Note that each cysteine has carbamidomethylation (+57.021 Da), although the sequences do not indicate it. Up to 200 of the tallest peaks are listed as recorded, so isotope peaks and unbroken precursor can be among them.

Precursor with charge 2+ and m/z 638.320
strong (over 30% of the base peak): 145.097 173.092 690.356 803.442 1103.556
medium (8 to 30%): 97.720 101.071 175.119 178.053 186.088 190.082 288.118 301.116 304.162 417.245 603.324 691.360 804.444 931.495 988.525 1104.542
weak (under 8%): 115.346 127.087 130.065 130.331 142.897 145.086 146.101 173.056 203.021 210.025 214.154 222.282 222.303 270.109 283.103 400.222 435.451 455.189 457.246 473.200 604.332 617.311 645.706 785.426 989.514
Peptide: TADGQLSWLER
Estimated probability: 99%
Also possible: none found
Modifications: none | Chemical formula: C55H86N16O19 | Share of listed intensity explained: 80% | Backbone bonds with an ion: 9 of 10 | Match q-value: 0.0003 | Source protein: Ribosomal protein L27 (CHLRE_01g053600v5, A0A2K3E880) | Protein's organism: Chlamydomonas reinhardtii | Order taken from the database: T1-A2
Peak annotations: imm Q 101.071, a2 145.097, a2+i 146.101, DG internal 173.056, b2 173.092, y1 175.119, GQ internal 186.088, b3-18 270.109, b3 288.118, DGQ internal 301.116, y2 304.162, y3-17 400.222, y3 417.245, b5-18 455.189, y7-18^2 457.246, b5 473.200, y4 603.324, y4+i 604.332, y5 690.356, y5+i 691.360, y6-18 785.426, y6 803.442, y6+i 804.444, y7 931.495, y8 988.525, y9 1103.556

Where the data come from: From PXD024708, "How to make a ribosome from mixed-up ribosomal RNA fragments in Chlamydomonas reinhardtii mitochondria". Sample source (organism): Chlamydomonas reinhardtii. Cleavage enzyme: trypsin. Instrument: Q Exactive.